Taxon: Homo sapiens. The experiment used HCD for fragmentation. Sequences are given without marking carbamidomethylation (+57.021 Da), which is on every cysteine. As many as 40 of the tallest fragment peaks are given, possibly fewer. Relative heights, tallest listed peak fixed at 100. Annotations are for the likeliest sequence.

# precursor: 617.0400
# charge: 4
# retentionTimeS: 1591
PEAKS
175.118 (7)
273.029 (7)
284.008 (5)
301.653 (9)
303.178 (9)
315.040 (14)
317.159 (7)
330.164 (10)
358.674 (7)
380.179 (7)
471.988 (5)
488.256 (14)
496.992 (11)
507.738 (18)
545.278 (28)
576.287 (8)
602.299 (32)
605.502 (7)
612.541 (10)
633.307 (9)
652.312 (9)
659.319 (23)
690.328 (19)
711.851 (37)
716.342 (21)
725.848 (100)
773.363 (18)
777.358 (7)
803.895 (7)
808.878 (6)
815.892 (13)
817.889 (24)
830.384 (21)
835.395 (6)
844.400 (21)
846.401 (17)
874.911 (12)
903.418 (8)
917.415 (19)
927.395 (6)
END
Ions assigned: y1 = 175.118, y6++ = 301.653, y2 = 303.178, y7++ = 330.164, y8++ = 358.674, y4 = 488.256, y12++ = 507.738, y5 = 545.278, y6 = 602.299, y7 = 659.319, y8 = 716.342, y9 = 773.363, y10 = 830.384, y11 = 917.415
Match: GRGGYGGGGSGGGGRGGFPSGGGGGGGQQR - strong
Elemental formula: C97H149N41O36
Theoretical neutral mass: 2464.1089 Da
Precursor mass error: +8.9 ppm
Intensity explained: 38%
Bonds covered: 11 of 29
From protein: RNA-binding protein FUS (FUS, P35637)
Taxon: Homo sapiens
Precursor neutral mass: 2464.131 Da
Order not shown by the fragments: G1-F18, G27-Q28